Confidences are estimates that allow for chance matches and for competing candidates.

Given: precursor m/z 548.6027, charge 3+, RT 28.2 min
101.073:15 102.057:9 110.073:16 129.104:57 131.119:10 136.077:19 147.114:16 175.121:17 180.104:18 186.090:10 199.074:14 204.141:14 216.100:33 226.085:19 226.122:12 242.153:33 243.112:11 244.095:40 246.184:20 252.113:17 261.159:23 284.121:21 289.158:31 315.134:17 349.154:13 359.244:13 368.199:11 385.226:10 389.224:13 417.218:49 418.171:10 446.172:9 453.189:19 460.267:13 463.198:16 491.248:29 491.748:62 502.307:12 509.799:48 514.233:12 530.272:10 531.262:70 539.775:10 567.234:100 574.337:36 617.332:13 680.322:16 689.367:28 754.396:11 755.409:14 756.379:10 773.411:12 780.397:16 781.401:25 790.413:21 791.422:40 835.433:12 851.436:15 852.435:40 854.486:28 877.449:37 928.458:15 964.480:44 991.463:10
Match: HNSNNLSSTDSQALR
Match confidence: 99%
Chemical formula: C64H106N24O27
Monoisotopic mass: 1642.7659 Da
Matched intensity: 27%
Bonds covered: 10 of 14
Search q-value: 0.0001
Source protein: Molecular chaperone (C122C_1273, A0A9Q3SWV6)
Protein's organism: Leuconostoc gasicomitatum
Neutral mass: 1642.786 Da
Matched peaks:
101.073 15 imm(Q)
102.057 9 ?
110.073 16 imm(H)
129.104 57 ?
131.119 10 ?
136.077 19 ?
147.114 16 ?
175.121 17 y1
180.104 18 ?
186.090 10 ?
199.074 14 ?
204.141 14 ?
216.100 33 ?
226.085 19 ?
226.122 12 ?
242.153 33 ?
243.112 11 ?
244.095 40 ?
246.184 20 ?
252.113 17 b2
261.159 23 ?
284.121 21 b5²⁺
289.158 31 ?
315.134 17 ?
349.154 13 ?
359.244 13 y3
368.199 11 ?
385.226 10 ?
389.224 13 ?
417.218 49 ?
418.171 10 ?
446.172 9 ?
453.189 19 b4
460.267 13 ?
463.198 16 ?
491.248 29 ?
491.748 62 ?
502.307 12 ?
509.799 48 ?
514.233 12 ?
530.272 10 ?
531.262 70 ?
539.775 10 ?
567.234 100 b5
574.337 36 y5
617.332 13 ?
680.322 16 b6
689.367 28 y6
754.396 11 ?
755.409 14 ?
756.379 10 ?
773.411 12 ?
780.397 16 ?
781.401 25 ?
790.413 21 y7
791.422 40 ?
835.433 12 ?
851.436 15 ?
852.435 40 ?
854.486 28 ?
877.449 37 y8
928.458 15 ?
964.480 44 y9
991.463 10 ?
Looks chimeric with: NEAYDAAVNK, 2+, precursor 547.77. Ions: y1 147.114, b2 244.095, y2 261.159, b3 315.134, y5 502.307, y6 617.332, y7 780.397, y8 851.436

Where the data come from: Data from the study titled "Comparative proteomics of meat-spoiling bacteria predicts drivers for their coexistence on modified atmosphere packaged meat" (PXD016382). Recorded for this sample: material: bacterial cells; medium: meat simulation medium; time: exponential growth phase. Digestion was done with trypsin. MS instrument: Q Exactive HF-X | fragmentation: HCD.